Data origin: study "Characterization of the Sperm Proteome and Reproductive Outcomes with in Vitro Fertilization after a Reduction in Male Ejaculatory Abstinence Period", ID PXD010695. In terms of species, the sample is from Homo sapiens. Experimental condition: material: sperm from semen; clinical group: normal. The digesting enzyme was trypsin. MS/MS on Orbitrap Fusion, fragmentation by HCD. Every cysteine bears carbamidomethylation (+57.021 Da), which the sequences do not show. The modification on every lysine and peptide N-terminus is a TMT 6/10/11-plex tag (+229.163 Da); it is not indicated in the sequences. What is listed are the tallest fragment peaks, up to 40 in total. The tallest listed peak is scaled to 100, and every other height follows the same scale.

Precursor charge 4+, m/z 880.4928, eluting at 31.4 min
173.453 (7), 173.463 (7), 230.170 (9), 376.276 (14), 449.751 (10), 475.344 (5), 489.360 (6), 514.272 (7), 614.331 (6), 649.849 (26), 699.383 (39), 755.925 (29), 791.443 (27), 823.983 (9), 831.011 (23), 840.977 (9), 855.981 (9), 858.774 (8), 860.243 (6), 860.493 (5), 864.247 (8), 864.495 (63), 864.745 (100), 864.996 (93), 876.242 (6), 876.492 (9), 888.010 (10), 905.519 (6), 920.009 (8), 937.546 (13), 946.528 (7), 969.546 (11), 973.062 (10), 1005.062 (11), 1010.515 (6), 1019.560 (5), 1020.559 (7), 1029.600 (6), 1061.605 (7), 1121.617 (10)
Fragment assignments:
m/z 376.276: y1 +K
m/z 475.344: y2 +V
m/z 1010.515: y6
m/z 855.981: y10²⁺
m/z 920.009: y11²⁺ +Q
m/z 969.546: y12²⁺ +V
m/z 1005.062: y13²⁺ +A
m/z 1061.605: y14²⁺ +L
m/z 449.751: b6²⁺
m/z 514.272: b7²⁺ +E
m/z 614.331: b9²⁺ +VT
m/z 649.849: b10²⁺ +A
m/z 699.383: b11²⁺ +V
m/z 755.925: b12²⁺ +L
m/z 791.443: b13²⁺ +A
m/z 840.977: b14²⁺ +V
m/z 823.983: y10-CH4SO²⁺
m/z 888.010: y11-CH4SO²⁺
m/z 937.546: y12-CH4SO²⁺
m/z 973.062: y13-CH4SO²⁺
m/z 1029.600: y14-CH4SO²⁺
m/z 946.528: b16-H2O²⁺
m/z 864.495: precursor-CH4SO⁴⁺
m/z 876.242: precursor-NH3⁴⁺
m/z 230.170: cleaved tag
m/z 864.745: precursor-CH4SO⁴⁺ 13C
m/z 864.996: precursor-CH4SO⁴⁺ 13C2
m/z 876.492: precursor-NH3⁴⁺ 13C
Possible peptides:
- SVRPNDEVTAVLAVQTELKECM(ox)VVK: confident
Formula: C144[13C]12H267N36[15N]3O47S2
Calculated mass: 3517.9457 Da
Precursor mass error: -1.0 ppm
Matched intensity: 85%
Backbone bonds with an ion: 12 of 24